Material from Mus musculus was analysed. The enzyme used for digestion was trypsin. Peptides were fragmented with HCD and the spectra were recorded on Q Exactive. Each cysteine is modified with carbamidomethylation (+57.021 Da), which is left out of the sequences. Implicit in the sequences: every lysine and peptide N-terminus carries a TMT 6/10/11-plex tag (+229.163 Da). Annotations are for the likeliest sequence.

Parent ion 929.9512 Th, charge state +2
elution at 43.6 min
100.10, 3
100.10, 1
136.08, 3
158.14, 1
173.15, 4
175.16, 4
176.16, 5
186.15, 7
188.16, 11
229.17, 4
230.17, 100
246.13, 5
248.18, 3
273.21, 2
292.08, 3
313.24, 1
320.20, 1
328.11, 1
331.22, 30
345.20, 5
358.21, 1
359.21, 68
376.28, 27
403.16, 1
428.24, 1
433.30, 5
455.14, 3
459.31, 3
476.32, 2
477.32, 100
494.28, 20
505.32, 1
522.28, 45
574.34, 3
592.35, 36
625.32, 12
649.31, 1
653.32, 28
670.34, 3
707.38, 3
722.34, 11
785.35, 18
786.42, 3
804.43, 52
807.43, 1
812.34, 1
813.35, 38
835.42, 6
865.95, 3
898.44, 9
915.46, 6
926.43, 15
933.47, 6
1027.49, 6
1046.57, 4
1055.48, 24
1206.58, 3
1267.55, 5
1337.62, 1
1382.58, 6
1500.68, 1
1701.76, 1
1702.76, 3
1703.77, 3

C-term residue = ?
Lysine, symbol K.

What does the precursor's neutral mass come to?
The neutral mass is 1857.888 Da, from (m/z − 1.00728) × 2.

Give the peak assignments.
136.08: Y immonium
230.17: intact tag
292.08: int. MC
328.11: int. PDD
331.22: a(1)
359.21: b(1)
376.28: y(1)
403.16: int. CIE
455.14: int. YMC
459.31: y(2)-H2O
477.32: y(2)
494.28: a(2)
522.28: b(2)
574.34: y(3)-H2O
592.35: y(3)
625.32: a(3)
653.32: b(3)
707.38: y(4)
785.35: a(4)
786.42: y(5)-H2O
804.43: y(5)
813.35: b(4)
898.44: a(5)
915.46: y(6)-H2O
926.43: b(5)
933.47: y(6)
1046.57: y(7)
1055.48: b(6)
1206.58: y(8)
1267.55: b(8)
1337.62: y(9)
1382.58: b(9)
1500.68: y(10)

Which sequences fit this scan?
EYMCIEPDDTK
ID confidence: high, 99%